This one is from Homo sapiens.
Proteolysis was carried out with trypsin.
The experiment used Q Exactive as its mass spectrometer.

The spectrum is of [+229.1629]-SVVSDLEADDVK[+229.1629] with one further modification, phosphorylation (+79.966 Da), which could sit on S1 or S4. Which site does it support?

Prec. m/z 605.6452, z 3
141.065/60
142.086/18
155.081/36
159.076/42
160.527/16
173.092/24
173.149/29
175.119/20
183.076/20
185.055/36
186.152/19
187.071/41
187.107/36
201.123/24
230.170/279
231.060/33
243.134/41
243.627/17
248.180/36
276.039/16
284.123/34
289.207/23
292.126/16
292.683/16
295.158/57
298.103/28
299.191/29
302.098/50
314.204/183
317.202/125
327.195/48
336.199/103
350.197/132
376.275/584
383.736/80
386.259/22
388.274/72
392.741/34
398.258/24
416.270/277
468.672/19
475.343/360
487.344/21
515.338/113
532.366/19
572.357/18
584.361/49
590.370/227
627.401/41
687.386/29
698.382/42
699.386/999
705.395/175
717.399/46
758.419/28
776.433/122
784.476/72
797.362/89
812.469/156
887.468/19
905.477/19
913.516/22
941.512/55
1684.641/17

The site is S4: [+229.1629]-SVVS[+79.9663]DLEADDVK[+229.1629]. Judged by b1 at 317.202, b2 at 416.270 and b3 at 515.338, the fit is to S4 and not to S1.

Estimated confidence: 0.99
Assigned peaks: 159.08 AD-28 internal, 187.07 AD internal, 230.17 intact tag, 231.06 DD internal, 243.13 LE internal, 289.21 a1, 302.10 ADD internal, 317.20 b1, 376.28 y1, 388.27 a2, 398.26 b2-18, 416.27 b2, 475.34 y2, 487.34 a3, 515.34 b3, 572.36 y3-18, 584.36 b4-98, 590.37 y3, 687.39 y4-18, 699.39 b5-98, 705.40 y4, 758.42 y5-18, 776.43 y5, 797.36 b5, 812.47 b6-98, 887.47 y6-18, 905.48 y6, 941.51 b7-98